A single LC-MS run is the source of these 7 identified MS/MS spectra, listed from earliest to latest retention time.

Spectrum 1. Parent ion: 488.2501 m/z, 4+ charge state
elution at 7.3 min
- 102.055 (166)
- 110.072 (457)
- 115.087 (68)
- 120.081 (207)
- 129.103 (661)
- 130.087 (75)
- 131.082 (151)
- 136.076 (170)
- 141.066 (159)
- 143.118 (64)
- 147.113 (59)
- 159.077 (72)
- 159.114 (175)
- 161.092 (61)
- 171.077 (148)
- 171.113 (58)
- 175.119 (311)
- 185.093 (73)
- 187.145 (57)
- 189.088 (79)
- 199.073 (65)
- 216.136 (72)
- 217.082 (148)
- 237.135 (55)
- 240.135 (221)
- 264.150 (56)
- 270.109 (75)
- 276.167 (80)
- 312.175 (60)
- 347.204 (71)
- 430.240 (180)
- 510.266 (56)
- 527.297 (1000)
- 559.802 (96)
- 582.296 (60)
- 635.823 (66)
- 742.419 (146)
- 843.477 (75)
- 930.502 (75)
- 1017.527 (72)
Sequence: ASVASEVSTTSSTSKPPTGR (90%)
Chemical formula: C79H136N24O33 | Calculated monoisotopic mass: 1948.9702 Da | Precursor error: +0.6 ppm
Ions assigned:
- 102.055 (166) = immonium E
- 110.072 (457) = ?
- 115.087 (68) = ?
- 120.081 (207) = ?
- 129.103 (661) = ?
- 130.087 (75) = ?
- 131.082 (151) = a2
- 136.076 (170) = ?
- 141.066 (159) = b2-H2O
- 143.118 (64) = int. VA-CO
- 147.113 (59) = ?
- 159.077 (72) = b2
- 159.114 (175) = ?
- 161.092 (61) = int. ST-CO
- 171.077 (148) = int. ST-H2O
- 171.113 (58) = int. VA
- 175.119 (311) = y1
- 185.093 (73) = ?
- 187.145 (57) = ?
- 189.088 (79) = int. ST
- 199.073 (65) = int. SE-H2O
- 216.136 (72) = int. SK
- 217.082 (148) = int. SE
- 237.135 (55) = ?
- 240.135 (221) = b3-H2O
- 264.150 (56) = y5++
- 270.109 (75) = ?
- 276.167 (80) = ?
- 312.175 (60) = ?
- 347.204 (71) = ?
- 430.240 (180) = y4
- 510.266 (56) = y5-NH3
- 527.297 (1000) = y5
- 559.802 (96) = y11++
- 582.296 (60) = ?
- 635.823 (66) = ?
- 742.419 (146) = y7
- 843.477 (75) = y8
- 930.502 (75) = y9
- 1017.527 (72) = y10

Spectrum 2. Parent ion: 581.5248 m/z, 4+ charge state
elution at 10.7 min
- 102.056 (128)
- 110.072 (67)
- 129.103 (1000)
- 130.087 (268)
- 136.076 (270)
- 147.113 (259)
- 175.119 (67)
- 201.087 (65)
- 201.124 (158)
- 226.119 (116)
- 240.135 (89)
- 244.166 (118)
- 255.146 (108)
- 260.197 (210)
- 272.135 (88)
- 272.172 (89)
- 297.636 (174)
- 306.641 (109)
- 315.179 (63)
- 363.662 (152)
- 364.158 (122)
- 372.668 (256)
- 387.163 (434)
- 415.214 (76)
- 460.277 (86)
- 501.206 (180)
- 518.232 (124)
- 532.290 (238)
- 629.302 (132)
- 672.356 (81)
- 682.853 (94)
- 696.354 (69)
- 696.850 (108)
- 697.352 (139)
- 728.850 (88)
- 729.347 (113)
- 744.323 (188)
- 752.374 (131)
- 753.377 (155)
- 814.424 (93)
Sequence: RDDNKDIDSEKEAAM[Oxidation]EAEIK (90%)
Chemical formula: C93H155N27O40S | Calculated monoisotopic mass: 2322.0645 Da | Precursor error: +2.4 ppm
Ions assigned:
- 102.056 (128) = immonium E
- 110.072 (67) = ?
- 129.103 (1000) = y1-H2O
- 130.087 (268) = y1-NH3
- 136.076 (270) = ?
- 147.113 (259) = y1
- 175.119 (67) = ?
- 201.087 (65) = ?
- 201.124 (158) = ?
- 226.119 (116) = ?
- 240.135 (89) = ?
- 244.166 (118) = ?
- 255.146 (108) = ?
- 260.197 (210) = y2
- 272.135 (88) = b2
- 272.172 (89) = ?
- 297.636 (174) = ?
- 306.641 (109) = b5-NH3++
- 315.179 (63) = ?
- 363.662 (152) = b6-H2O++
- 364.158 (122) = b6-NH3++
- 372.668 (256) = b6++
- 387.163 (434) = b3
- 415.214 (76) = ?
- 460.277 (86) = y4
- 501.206 (180) = b4
- 518.232 (124) = ?
- 532.290 (238) = ?
- 629.302 (132) = b5
- 672.356 (81) = y6-CH4SO
- 682.853 (94) = ?
- 696.354 (69) = ?
- 696.850 (108) = ?
- 697.352 (139) = ?
- 728.850 (88) = ?
- 729.347 (113) = ?
- 744.323 (188) = b6
- 752.374 (131) = ?
- 753.377 (155) = ?
- 814.424 (93) = ?

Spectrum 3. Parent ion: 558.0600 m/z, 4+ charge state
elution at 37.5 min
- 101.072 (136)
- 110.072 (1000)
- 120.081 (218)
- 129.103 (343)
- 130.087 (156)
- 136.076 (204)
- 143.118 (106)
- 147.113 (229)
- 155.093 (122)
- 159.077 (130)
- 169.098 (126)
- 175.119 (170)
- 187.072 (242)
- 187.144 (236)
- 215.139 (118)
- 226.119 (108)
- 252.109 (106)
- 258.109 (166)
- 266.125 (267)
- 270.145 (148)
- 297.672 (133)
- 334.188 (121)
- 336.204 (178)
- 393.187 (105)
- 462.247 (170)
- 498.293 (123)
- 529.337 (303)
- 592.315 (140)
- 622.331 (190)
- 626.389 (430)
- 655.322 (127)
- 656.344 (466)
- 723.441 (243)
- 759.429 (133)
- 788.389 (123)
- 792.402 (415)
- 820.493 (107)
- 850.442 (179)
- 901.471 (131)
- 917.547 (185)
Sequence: VVHNTALDPVHQPPPPPATLK picked at isotope +1 (90%)
Chemical formula: C102H162N28O28 | Calculated monoisotopic mass: 2227.2113 Da
Ions assigned:
- 101.072 (136) = immonium Q
- 110.072 (1000) = immonium H
- 120.081 (218) = ?
- 129.103 (343) = y1-H2O
- 130.087 (156) = y1-NH3
- 136.076 (204) = ?
- 143.118 (106) = ?
- 147.113 (229) = y1
- 155.093 (122) = ?
- 159.077 (130) = ?
- 169.098 (126) = int. PA
- 175.119 (170) = ?
- 187.072 (242) = ?
- 187.144 (236) = int. TL-CO
- 215.139 (118) = int. TL
- 226.119 (108) = int. QP
- 252.109 (106) = int. HN
- 258.109 (166) = ?
- 266.125 (267) = int. HQ
- 270.145 (148) = int. PAT
- 297.672 (133) = ?
- 334.188 (121) = int. PVH
- 336.204 (178) = b3
- 393.187 (105) = ?
- 462.247 (170) = int. PVHQ
- 498.293 (123) = ?
- 529.337 (303) = y5
- 592.315 (140) = b11++
- 622.331 (190) = b6
- 626.389 (430) = y6
- 655.322 (127) = ?
- 656.344 (466) = b12++
- 723.441 (243) = y7
- 759.429 (133) = ?
- 788.389 (123) = ?
- 792.402 (415) = ?
- 820.493 (107) = y8
- 850.442 (179) = b8
- 901.471 (131) = ?
- 917.547 (185) = y9

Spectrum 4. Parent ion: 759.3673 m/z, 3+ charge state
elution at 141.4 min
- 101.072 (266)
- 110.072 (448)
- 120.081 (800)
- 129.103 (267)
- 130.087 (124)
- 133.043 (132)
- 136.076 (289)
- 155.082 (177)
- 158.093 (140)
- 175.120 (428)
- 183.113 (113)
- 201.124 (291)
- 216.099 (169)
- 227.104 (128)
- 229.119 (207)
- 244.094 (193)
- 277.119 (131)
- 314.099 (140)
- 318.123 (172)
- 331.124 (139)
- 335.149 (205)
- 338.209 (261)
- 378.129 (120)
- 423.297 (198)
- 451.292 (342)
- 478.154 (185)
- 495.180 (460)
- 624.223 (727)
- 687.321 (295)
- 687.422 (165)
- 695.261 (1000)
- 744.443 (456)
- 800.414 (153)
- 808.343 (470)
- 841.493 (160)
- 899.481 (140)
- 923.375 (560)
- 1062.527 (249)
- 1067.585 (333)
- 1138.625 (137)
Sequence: [Gln->pyro-Glu]-QLIIVHGPPEASQDLAEC[Carbamidomethyl]C[Carbamidomethyl]R (99%)
Chemical formula: C96H154N28O32S2 | Calculated monoisotopic mass: 2275.0725 Da | Precursor error: +3.3 ppm
Ions assigned:
- 101.072 (266) = immonium Q
- 110.072 (448) = immonium H
- 120.081 (800) = ?
- 129.103 (267) = ?
- 130.087 (124) = ?
- 133.043 (132) = immonium C(cam)
- 136.076 (289) = ?
- 155.082 (177) = int. GP
- 158.093 (140) = y1-NH3
- 175.120 (428) = y1
- 183.113 (113) = ?
- 201.124 (291) = int. DL-CO
- 216.099 (169) = int. SQ
- 227.104 (128) = int. PE
- 229.119 (207) = int. DL
- 244.094 (193) = int. QD
- 277.119 (131) = ?
- 314.099 (140) = ?
- 318.123 (172) = y2-NH3
- 331.124 (139) = int. SQD
- 335.149 (205) = y2
- 338.209 (261) = b3
- 378.129 (120) = ?
- 423.297 (198) = a4
- 451.292 (342) = b4
- 478.154 (185) = y3-NH3
- 495.180 (460) = y3
- 624.223 (727) = y4
- 687.321 (295) = ?
- 687.422 (165) = b6
- 695.261 (1000) = y5
- 744.443 (456) = b7
- 800.414 (153) = ?
- 808.343 (470) = y6
- 841.493 (160) = b8
- 899.481 (140) = ?
- 923.375 (560) = y7
- 1062.527 (249) = ?
- 1067.585 (333) = b10
- 1138.625 (137) = b11

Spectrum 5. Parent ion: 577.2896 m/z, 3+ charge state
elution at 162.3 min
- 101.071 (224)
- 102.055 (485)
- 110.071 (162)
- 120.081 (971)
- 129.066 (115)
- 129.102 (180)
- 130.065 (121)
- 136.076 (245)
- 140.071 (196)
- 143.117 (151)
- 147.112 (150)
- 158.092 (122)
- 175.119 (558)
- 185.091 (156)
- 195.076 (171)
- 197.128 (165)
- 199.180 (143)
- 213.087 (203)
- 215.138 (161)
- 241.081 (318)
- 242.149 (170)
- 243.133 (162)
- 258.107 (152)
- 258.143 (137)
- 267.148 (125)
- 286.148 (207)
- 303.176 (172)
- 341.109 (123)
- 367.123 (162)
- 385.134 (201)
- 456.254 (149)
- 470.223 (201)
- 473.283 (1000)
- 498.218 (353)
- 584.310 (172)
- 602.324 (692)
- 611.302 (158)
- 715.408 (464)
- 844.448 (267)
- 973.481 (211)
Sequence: ETN[Deamidated]GLLQEELEGLQR (99%)
Chemical formula: C72H120N20O29 | Calculated monoisotopic mass: 1728.8530 Da | Precursor error: -3.5 ppm
Ions assigned:
- 101.071 (224) = immonium Q
- 102.055 (485) = a1
- 110.071 (162) = ?
- 120.081 (971) = ?
- 129.066 (115) = ?
- 129.102 (180) = ?
- 130.065 (121) = ?
- 136.076 (245) = ?
- 140.071 (196) = ?
- 143.117 (151) = ?
- 147.112 (150) = ?
- 158.092 (122) = y1-NH3
- 175.119 (558) = y1
- 185.091 (156) = ?
- 195.076 (171) = ?
- 197.128 (165) = ?
- 199.180 (143) = ?
- 213.087 (203) = b2-H2O
- 215.138 (161) = int. EL-CO
- 241.081 (318) = ?
- 242.149 (170) = int. LQ
- 243.133 (162) = int. EL
- 258.107 (152) = int. QE
- 258.143 (137) = ?
- 267.148 (125) = ?
- 286.148 (207) = y2-NH3
- 303.176 (172) = y2
- 341.109 (123) = ?
- 367.123 (162) = ?
- 385.134 (201) = b4-H2O
- 456.254 (149) = y4-NH3
- 470.223 (201) = ?
- 473.283 (1000) = y4
- 498.218 (353) = b5-H2O
- 584.310 (172) = y5-H2O
- 602.324 (692) = y5
- 611.302 (158) = b6-H2O
- 715.408 (464) = y6
- 844.448 (267) = y7
- 973.481 (211) = ?

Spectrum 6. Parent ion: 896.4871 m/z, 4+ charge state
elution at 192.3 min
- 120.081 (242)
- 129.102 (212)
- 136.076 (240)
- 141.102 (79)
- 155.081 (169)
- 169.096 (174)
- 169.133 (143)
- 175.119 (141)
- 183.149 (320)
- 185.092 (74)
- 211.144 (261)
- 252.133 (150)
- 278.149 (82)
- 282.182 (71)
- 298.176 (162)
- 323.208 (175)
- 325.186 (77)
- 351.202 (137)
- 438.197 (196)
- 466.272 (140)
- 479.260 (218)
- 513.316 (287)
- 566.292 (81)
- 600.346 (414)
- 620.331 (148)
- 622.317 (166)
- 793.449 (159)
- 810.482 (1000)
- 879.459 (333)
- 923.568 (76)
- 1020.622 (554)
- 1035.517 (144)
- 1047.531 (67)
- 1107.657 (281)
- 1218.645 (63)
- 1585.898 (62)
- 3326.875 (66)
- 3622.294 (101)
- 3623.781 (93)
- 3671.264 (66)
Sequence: KEPPAGDLAPALAEDGPPTVAPGPVQSPLPLSPLAGR (90%)
Chemical formula: C161H260N42O50 | Calculated monoisotopic mass: 3581.9093 Da | Precursor error: +2.8 ppm
Ions assigned:
- 120.081 (242) = ?
- 129.102 (212) = ?
- 136.076 (240) = ?
- 141.102 (79) = ?
- 155.081 (169) = int. GP
- 169.096 (174) = b3-H2O++
- 169.133 (143) = ?
- 175.119 (141) = y1
- 183.149 (320) = int. PL-CO
- 185.092 (74) = int. SP
- 211.144 (261) = int. PL
- 252.133 (150) = int. GPP
- 278.149 (82) = ?
- 282.182 (71) = int. LAP
- 298.176 (162) = int. PTV
- 323.208 (175) = ?
- 325.186 (77) = int. PVQ
- 351.202 (137) = int. PGPV
- 438.197 (196) = int. PPAGD
- 466.272 (140) = ?
- 479.260 (218) = int. PGPVQ
- 513.316 (287) = y5
- 566.292 (81) = int. PGPVQS
- 600.346 (414) = y6
- 620.331 (148) = ?
- 622.317 (166) = ?
- 793.449 (159) = y16++
- 810.482 (1000) = y8
- 879.459 (333) = b9
- 923.568 (76) = y9
- 1020.622 (554) = y10
- 1035.517 (144) = ?
- 1047.531 (67) = b11
- 1107.657 (281) = y11
- 1218.645 (63) = ?
- 1585.898 (62) = y16
- 3326.875 (66) = ?
- 3622.294 (101) = ?
- 3623.781 (93) = ?
- 3671.264 (66) = ?

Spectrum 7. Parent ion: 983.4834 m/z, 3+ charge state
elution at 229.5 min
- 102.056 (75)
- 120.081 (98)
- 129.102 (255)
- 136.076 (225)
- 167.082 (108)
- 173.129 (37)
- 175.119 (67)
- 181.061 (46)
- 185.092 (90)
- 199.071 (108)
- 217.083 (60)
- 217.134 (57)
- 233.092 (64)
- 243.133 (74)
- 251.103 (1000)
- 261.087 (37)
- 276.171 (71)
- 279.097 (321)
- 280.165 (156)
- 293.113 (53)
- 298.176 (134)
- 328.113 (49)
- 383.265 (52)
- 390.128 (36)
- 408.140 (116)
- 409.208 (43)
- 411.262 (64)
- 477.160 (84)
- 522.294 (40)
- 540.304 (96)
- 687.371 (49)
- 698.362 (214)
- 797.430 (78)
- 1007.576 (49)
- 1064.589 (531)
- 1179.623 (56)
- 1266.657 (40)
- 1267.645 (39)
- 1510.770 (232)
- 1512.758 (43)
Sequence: DYESEPSLLEFKPFSN[Deamidated]GPLVGGFVYR (90%)
Chemical formula: C138H198N30O42 | Calculated monoisotopic mass: 2947.4280 Da | Precursor error: +0.1 ppm
Ions assigned:
- 102.056 (75) = immonium E
- 120.081 (98) = immonium F
- 129.102 (255) = ?
- 136.076 (225) = immonium Y
- 167.082 (108) = int. PS-H2O
- 173.129 (37) = ?
- 175.119 (67) = y1
- 181.061 (46) = ?
- 185.092 (90) = int. PS
- 199.071 (108) = int. ES-H2O
- 217.083 (60) = int. ES
- 217.134 (57) = ?
- 233.092 (64) = ?
- 243.133 (74) = int. LE
- 251.103 (1000) = a2
- 261.087 (37) = b2-H2O
- 276.171 (71) = int. FK
- 279.097 (321) = b2
- 280.165 (156) = int. PSL-H2O
- 293.113 (53) = int. YE
- 298.176 (134) = int. PSL
- 328.113 (49) = ?
- 383.265 (52) = ?
- 390.128 (36) = b3-H2O
- 408.140 (116) = b3
- 409.208 (43) = ?
- 411.262 (64) = int. PSLL
- 477.160 (84) = b4-H2O
- 522.294 (40) = ?
- 540.304 (96) = int. PSLLE
- 687.371 (49) = int. PSLLEF
- 698.362 (214) = y6
- 797.430 (78) = y7
- 1007.576 (49) = y9
- 1064.589 (531) = y10
- 1179.623 (56) = y11
- 1266.657 (40) = y12
- 1267.645 (39) = ?
- 1510.770 (232) = y14
- 1512.758 (43) = ?

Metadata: The sample is from Homo sapiens. Systematic proteome study of primary human endothelial cells and fibroblasts activated with interleukin 1-beta, fractionated into secreted, cytoplasmic and nuclear proteins to define cell type-specific inflammatory signatures. This dataset holds the nuclear protein fraction of stimulated endothelial cells (HUVEC). The sample: strain: HUVEC (primary human umbilical vein endothelial cells); material: endothelial cells; treatment: interleukin 1-beta; extract: nuclear protein fraction; method: label-free DDA, Q Exactive. enzyme=trypsin. Ion dissociation was performed by HCD.